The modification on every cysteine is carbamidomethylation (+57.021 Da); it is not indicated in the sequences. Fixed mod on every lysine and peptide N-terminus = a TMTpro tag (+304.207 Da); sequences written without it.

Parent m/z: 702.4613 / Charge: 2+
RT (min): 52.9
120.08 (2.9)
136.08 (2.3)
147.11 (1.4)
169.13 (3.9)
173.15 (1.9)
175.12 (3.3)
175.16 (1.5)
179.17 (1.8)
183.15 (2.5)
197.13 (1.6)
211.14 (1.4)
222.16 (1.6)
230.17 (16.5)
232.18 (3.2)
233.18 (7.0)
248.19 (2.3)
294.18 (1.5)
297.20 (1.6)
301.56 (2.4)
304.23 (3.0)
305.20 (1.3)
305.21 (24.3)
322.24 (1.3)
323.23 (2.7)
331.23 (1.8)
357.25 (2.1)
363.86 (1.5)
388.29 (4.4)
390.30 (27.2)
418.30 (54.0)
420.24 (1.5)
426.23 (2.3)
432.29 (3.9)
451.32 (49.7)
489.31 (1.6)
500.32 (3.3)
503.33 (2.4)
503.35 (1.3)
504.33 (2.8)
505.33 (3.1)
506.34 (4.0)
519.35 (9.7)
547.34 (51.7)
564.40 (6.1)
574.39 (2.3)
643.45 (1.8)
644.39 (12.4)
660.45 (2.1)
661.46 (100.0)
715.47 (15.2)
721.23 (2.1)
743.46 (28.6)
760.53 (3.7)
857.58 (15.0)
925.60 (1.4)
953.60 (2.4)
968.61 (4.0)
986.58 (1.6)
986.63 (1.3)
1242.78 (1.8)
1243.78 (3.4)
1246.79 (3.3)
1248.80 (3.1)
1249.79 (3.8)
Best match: LEPVPLK
Posterior probability: 99%
Modifications: only the fixed ones; Calculated mass: 1402.9045 Da; Explained intensity: 78%; Cleavages seen: 6 of 6; Neutral mass: 1402.908 Da
Marked peaks: [(169.13, "int PV-28"), (183.15, "int PL-28"), (197.13, "int PV"), (211.14, "int PL"), (294.18, "int PVP"), (305.21, "tag ion"), (390.30, "a1"), (418.30, "b1"), (451.32, "y1"), (519.35, "a2"), (547.34, "b2"), (564.40, "y2"), (643.45, "y3-18"), (644.39, "b3"), (661.46, "y3"), (715.47, "a4"), (743.46, "b4"), (760.53, "y4"), (857.58, "y5"), (925.60, "a6"), (953.60, "b6"), (968.61, "y6-18"), (986.63, "y6")]

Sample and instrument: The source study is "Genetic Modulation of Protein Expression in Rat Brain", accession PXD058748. The specimen is from Rattus norvegicus. Experimental condition: material: whole brain. Protein cleavage by trypsin. Spectra from Orbitrap Fusion, fragmentation method HCD.